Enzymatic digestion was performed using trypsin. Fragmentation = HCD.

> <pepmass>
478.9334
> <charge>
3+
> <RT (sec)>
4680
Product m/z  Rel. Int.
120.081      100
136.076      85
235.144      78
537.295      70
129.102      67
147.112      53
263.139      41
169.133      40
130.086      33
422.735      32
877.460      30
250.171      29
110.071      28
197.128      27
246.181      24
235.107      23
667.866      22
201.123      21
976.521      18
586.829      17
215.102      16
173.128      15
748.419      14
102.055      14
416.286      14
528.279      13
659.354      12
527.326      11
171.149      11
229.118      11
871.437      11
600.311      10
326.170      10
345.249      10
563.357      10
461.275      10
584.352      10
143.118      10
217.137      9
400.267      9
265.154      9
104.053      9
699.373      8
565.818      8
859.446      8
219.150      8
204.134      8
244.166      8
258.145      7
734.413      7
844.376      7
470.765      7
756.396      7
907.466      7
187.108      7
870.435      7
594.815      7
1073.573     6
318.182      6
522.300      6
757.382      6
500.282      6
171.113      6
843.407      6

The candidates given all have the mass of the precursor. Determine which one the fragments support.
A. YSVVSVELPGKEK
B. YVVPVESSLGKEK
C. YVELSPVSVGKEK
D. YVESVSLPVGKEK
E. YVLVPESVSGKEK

B

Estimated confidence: very strong, 99%
Interpreted peaks: 147.112 -> y1; 461.275 -> y4; 748.419 -> y7; 877.460 -> y8; 976.521 -> y9; 1073.573 -> y10; 537.295 -> y10²⁺; 586.829 -> y11²⁺; 263.139 -> b2; 129.102 -> y1-H2O; 130.086 -> y1-NH3; 258.145 -> y2-H2O; 859.446 -> y8-H2O; 756.396 -> b7-H2O; 235.144 -> a2; 326.170 -> int PVE; 102.055 -> E immonium; 136.076 -> Y immonium
Probable second peptide in the scan: VGRTIGDGNFAVVK/3 at m/z 478.27, with 246.181 -> y2; 345.249 -> y3; 416.286 -> y4; 527.326 -> b5; 563.357 -> y5; 584.352 -> b6; 699.373 -> b7; 734.413 -> y7; 870.435 -> b9